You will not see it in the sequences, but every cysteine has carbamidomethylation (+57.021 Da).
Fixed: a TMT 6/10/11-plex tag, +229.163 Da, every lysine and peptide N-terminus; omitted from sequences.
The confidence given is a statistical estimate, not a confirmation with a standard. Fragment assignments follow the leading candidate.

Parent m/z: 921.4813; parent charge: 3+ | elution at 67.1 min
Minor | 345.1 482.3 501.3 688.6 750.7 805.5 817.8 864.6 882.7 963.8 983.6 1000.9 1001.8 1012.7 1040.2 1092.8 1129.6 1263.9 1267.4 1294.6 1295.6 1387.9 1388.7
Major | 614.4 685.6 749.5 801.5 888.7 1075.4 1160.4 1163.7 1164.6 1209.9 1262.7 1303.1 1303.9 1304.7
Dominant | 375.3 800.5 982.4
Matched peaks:
- y4, 749.5
- y4(2+), 375.3
- y5 +D, 864.6
- y6(2+) +V, 482.3
- y8 +AE, 1163.7
- y9 +V, 1262.7
- y10(2+) +I, 688.6
- y12(2+) +EE, 817.8
- y15(2+) +LSE, 982.4
- y17(2+) +AD, 1075.4
- y19(2+) +GI, 1160.4
- y20(2+) +V, 1209.9
- b1 +D, 345.1
- b3 +VG, 501.3
- b4 +I, 614.4
- b9, 1129.6
- b20(2+), 1294.6
- b11-H2O(2+) or b5, 685.6
- b6 or b13(2+), 800.5
- y4 isotope, 750.7
- y8 isotope, 1164.6
Best candidate: DVGIADLSEEEIVAEVDKGCR [almost certain]
Modifications: only the fixed ones
Molecular formula: C111[13C]8H198N28[15N]2O42S
Theoretical neutral mass: 2761.4210 Da
Explained intensity: 64%
Backbone bonds with an ion: 13 of 20
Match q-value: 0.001
Source protein: Protoporphyrinogen oxidase (PCAL00307_LOCUS19627, A0A7S4A5K4)
Measured neutral mass: 2761.422 Da
Residues the ladder does not order: A5-D6, L7-E9, A14-E15, K18-C20

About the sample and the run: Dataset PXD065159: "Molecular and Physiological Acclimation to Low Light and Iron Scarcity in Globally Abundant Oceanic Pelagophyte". Biological source: Pelagomonas calceolata. Conditions of this sample: strain: CCMP1756; material: cells; medium: Aquil synthetic seawater; mixed conditions: iron replete, deplete and resupply at high and low light, day and night, plus pooled reference; fraction: 10. Protease: trypsin. Precursors were fragmented using CID; instrument: LTQ Orbitrap Velos. Fragment m/z values are accurate only to about 0.5.